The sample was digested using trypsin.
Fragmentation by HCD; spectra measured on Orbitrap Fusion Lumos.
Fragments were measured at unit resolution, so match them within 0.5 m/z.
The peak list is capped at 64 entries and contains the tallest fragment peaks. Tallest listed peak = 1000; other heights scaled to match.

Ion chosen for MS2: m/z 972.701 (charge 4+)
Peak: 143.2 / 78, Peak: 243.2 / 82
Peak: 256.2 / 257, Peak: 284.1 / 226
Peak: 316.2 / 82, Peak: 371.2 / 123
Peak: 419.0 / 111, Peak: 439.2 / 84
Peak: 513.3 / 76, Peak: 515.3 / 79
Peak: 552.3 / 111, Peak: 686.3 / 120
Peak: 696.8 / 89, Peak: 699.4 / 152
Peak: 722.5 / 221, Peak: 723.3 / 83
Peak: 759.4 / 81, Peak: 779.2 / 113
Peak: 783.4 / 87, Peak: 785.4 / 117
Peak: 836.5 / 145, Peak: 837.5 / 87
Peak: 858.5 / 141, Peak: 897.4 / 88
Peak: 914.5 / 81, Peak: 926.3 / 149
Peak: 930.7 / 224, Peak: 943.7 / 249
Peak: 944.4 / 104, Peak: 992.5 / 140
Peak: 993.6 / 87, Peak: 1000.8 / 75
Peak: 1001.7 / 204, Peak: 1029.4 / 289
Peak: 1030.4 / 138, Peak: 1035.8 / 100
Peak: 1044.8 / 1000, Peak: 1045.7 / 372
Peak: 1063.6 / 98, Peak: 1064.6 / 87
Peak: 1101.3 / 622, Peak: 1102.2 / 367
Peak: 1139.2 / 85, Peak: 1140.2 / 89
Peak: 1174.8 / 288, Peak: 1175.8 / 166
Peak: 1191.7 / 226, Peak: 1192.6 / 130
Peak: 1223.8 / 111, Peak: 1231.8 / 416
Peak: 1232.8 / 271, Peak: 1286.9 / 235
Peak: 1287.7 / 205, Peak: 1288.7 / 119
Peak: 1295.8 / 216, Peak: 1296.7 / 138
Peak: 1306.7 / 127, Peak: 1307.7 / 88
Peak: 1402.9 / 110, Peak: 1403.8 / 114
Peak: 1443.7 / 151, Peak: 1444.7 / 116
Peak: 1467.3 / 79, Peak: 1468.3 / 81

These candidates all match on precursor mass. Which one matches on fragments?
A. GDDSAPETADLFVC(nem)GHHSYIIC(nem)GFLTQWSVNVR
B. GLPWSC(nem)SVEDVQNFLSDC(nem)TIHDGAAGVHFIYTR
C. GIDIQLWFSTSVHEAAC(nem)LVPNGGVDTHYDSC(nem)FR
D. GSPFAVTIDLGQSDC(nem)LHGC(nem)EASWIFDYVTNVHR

GLPWSC(nem)SVEDVQNFLSDC(nem)TIHDGAAGVHFIYTR (B). Ion matches (b and y): 5 for A, 24 for B, 5 for C and 6 for D.

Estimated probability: 99%
Marked peaks:
mz,ion
1044.8,y18++
1101.3,y19++
1231.8,y21++
1174.8,y20++
943.7,y16++
1191.7,y11+
722.5,y13++
1295.8,y22++
699.4,y5+
1443.7,y13+
836.5,y6+
992.5,y8+
1192.6,y11+ 13C
1306.7,y12+
1444.7,y13+ 13C
779.2,y14++
419.0,y6++
552.3,y4+
1402.9,y24++
944.4,b16++
1063.6,y9+
696.8,y18+++
897.4,y23+++
1307.7,y12+ 13C
837.5,y6+ 13C
783.4,y20+++
993.6,y8+ 13C
439.2,y3+
1468.3,b26-H2O++
1467.3,y25++
143.2,a2+
513.3,a5+
1000.8,y17++